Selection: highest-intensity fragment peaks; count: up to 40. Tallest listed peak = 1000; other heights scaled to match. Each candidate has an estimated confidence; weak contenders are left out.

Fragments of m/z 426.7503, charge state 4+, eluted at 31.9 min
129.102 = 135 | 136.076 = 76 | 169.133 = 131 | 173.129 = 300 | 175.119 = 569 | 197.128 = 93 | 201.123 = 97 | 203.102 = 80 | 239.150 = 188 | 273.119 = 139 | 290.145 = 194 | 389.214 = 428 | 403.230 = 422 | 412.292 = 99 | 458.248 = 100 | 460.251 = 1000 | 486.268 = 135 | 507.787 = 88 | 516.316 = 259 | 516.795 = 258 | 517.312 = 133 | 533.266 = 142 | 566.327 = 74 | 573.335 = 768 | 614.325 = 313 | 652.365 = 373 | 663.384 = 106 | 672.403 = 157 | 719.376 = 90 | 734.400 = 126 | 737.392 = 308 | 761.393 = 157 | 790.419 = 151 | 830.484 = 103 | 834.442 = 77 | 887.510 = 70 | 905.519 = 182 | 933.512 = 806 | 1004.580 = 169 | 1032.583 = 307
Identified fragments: {"169.133": "internal PV-CO", "175.119": "y1", "197.128": "internal PV", "203.102": "b2", "273.119": "y2-NH3", "290.145": "y2", "389.214": "y3", "460.251": "y4", "507.787": "b10-H2O++", "516.795": "b10++", "566.327": "b11++", "573.335": "y5", "672.403": "y6", "719.376": "b7-H2O", "737.392": "b7", "834.442": "b8", "905.519": "a9", "933.512": "b9", "1032.583": "b10"}
Possible sequences:
#1 TTKPHATPVVVLAVDR (prob. 99%)
PTMs: none
Formula: C76H130N22O22
Calculated mass: 1702.9730 Da
Precursor mass error: -0.5 ppm
Matched intensity: 61%
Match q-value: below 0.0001
Protein match: U3 small nucleolar RNA-associated protein 13 C-terminal domain-containing protein (SMACR_03096, A0A8S8ZEH7)
Taxon: Sordaria macrospora
Observed mass: 1702.972 Da
Apparently also in the isolation window: VRTEQFLIDR [z=3] - y3 403.230, b4 486.268, y4 516.316, b5 614.325, y5 663.384, b6 761.393

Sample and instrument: Sample source (organism): Sordaria macrospora. Conditions of this sample: strain: R19027 (wild type); genotype: wild type; genome: PRJNA391581; material: mycelium; time: 7 days; medium: BMM liquid medium; method: trypsin digestion, pH 8. Digested with trypsin.